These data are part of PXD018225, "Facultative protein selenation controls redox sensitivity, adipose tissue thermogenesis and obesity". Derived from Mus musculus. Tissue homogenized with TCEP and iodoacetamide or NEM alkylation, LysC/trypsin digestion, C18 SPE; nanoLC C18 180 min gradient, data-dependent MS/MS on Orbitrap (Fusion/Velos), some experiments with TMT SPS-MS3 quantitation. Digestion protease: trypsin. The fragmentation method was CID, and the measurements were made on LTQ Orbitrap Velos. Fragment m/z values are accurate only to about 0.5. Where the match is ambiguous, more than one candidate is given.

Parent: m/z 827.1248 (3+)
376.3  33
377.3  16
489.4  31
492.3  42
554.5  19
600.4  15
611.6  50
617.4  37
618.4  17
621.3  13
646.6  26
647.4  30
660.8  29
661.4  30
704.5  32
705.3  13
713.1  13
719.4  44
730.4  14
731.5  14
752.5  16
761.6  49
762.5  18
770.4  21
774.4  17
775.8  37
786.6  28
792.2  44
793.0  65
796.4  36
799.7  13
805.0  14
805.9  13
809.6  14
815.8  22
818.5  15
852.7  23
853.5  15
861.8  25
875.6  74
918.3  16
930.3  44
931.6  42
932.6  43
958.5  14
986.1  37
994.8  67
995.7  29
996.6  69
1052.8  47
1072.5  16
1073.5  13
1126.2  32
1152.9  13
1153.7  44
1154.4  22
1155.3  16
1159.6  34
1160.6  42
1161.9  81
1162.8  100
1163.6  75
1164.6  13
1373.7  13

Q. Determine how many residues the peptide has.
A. Length: 14 residues.

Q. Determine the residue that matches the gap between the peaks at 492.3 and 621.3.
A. The spacing comes out at 129.0. That corresponds to glutamate (E), residue mass 129.0.

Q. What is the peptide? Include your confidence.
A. (+229.16)-FDEK(+229.16)ENVSNC(+125.05)IQLK(+229.16)
How sure: firm, 99%

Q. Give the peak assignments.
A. 376.3 is y1 | 489.4 is y2 | 492.3 is b2 | 554.5 is b5++ | 600.4 is y3-NH3 | 611.6 is b6++ | 617.4 is y3 | 618.4 is y3 isotope | 621.3 is b3 | 660.8 is b7++ | 704.5 is b8++ | 730.4 is y4 | 752.5 is b9-H2O++ | 761.6 is b9++ | 875.6 is b10++ | 930.3 is y11++ | 958.5 is y5 | 994.8 is y12++ | 1052.8 is b13++ | 1072.5 is y6 | 1073.5 is y6 isotope | 1159.6 is y7